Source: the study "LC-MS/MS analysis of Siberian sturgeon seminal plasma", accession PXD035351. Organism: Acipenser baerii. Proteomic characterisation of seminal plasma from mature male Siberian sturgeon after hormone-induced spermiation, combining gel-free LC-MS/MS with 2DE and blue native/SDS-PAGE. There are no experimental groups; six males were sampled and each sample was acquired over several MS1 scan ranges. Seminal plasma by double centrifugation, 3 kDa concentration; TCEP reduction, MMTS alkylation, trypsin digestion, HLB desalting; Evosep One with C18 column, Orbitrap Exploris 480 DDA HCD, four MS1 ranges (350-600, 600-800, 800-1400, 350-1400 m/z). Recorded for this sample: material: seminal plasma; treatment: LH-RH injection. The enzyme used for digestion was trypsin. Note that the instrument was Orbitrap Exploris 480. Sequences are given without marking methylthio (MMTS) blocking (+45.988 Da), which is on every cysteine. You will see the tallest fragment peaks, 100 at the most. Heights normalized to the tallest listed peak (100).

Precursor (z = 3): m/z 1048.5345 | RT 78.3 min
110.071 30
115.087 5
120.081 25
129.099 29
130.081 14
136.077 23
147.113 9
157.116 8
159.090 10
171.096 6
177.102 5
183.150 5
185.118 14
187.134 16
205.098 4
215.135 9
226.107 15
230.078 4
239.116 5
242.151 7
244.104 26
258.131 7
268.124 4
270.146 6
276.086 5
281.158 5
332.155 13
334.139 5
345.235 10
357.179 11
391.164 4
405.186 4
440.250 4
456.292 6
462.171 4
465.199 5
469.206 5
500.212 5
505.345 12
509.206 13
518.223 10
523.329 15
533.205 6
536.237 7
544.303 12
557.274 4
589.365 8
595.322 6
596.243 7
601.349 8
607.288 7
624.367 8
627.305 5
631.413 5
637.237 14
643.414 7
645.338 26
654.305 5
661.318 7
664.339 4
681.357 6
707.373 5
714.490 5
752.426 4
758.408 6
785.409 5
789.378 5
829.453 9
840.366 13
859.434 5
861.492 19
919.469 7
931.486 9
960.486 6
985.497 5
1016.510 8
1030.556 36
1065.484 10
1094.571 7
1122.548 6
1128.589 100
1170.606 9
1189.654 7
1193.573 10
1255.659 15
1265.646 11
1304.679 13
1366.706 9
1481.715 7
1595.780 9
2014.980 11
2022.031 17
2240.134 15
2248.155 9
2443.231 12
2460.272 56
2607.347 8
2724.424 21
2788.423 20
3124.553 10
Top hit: TTFDAFPDKVAIQLNDTHPAMAIPELMR picked at isotope +1 (prob. 98%)
Modified residues: none | Chemical formula: C140H220N36O42S2 | Bond coverage: 15 of 27 | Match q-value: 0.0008
Identified fragments:
  645.34 y5
  758.41 y6
  829.45 y7
  960.49 y8
  1128.59 y10
  1265.65 y11
  1366.71 y12
  1481.72 y13
  1595.78 y14
  2248.16 y20
  2460.27 y22
  2607.35 y23
  465.20 b4
  536.24 b5
  1122.55 b10
  1193.57 b11
  2014.98 b18
  789.38 y14-18^2
  2443.23 y22-17
  332.16 b3-18
  518.22 b5-18
  334.14 FDA internal
  440.25 PDKV internal
  624.37 PDKVAI internal
  110.07 immonium H
  120.08 immonium F